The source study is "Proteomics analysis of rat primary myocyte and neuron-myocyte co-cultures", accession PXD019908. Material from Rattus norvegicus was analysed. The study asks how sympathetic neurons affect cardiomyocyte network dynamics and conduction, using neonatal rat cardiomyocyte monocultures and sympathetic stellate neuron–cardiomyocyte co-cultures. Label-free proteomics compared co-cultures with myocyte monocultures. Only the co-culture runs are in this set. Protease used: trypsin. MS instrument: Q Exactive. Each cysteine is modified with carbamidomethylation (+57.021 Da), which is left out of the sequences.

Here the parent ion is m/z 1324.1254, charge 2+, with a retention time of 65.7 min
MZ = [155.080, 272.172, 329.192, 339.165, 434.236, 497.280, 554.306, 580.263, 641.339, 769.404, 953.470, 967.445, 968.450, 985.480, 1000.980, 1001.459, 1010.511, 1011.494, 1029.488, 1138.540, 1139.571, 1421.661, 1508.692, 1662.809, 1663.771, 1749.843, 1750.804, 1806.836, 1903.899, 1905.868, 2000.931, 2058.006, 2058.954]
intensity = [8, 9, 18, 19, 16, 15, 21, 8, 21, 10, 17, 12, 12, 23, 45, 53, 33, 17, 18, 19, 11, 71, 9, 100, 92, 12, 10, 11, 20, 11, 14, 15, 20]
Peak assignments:
y2 +PR 272.172
y3 +G 329.192
y5 +PA 497.280
y6 +G 554.306
y7 +S 641.339
y9 +GA 769.404
y11 +PS 953.470
y12 +G 1010.511
y13 +Q 1138.540
y16 +PGE 1421.661
y17 +S 1508.692
y19 +PG 1662.809
y20 +S 1749.843
y21 +G 1806.836
y22 +P 1903.899
y23 +P 2000.931
y23++ 1000.980
y24++ +G 1029.488
b11 985.480
b11-H2O 967.445
b11-NH3 968.450
internal GP 155.080
internal PPGS 339.165
Interpretation: GFSGLQGPPGSPGSPGEQGPSGASGPAGPR
Match confidence: secure, 99%
Formula: C112H171N35O40
Monoisotopic mass: 2646.2423 Da
Precursor mass error: -2.3 ppm
Explained intensity: 68%
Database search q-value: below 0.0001
Neutral mass: 2646.236 Da